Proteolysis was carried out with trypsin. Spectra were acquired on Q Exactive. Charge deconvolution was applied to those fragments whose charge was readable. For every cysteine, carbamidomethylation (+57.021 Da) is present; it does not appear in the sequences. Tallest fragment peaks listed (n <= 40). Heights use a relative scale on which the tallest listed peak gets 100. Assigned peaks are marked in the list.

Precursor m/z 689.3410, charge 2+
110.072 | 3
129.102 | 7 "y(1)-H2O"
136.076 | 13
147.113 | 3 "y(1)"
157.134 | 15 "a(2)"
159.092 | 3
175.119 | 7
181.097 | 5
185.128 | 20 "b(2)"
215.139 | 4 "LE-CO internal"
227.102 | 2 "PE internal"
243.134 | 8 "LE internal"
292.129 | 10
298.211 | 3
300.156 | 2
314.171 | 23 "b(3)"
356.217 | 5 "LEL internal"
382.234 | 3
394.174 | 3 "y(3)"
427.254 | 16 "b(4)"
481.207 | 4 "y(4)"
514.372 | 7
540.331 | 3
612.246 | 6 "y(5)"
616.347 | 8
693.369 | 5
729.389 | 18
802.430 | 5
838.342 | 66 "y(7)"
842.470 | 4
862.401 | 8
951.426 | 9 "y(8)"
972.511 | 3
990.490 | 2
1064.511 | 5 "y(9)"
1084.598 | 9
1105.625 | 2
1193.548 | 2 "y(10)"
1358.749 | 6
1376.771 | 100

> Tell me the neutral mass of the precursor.
1376.667 Da, the result of (m/z minus 1.00728) times 2.

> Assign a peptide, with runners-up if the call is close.
ALELLPEMSCSK
Estimated probability: 0.99
Other contenders: none close